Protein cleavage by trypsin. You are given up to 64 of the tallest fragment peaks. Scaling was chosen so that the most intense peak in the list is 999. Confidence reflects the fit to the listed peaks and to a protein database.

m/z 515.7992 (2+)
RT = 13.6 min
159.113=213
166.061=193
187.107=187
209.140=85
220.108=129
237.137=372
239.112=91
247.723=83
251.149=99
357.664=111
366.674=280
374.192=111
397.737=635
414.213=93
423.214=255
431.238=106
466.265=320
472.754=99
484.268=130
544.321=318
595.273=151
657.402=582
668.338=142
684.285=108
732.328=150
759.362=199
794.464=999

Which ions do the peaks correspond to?
431.238 y3 | 544.321 y4 | 657.402 y5 | 794.464 y6 | 397.737 y6 2+ | 466.265 y7 2+ | 237.137 b2 | 374.192 b3 | 414.213 y3-NH3 | 209.140 a2 | 251.149 int HL

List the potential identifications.
VHHLLQQR, secure, 99%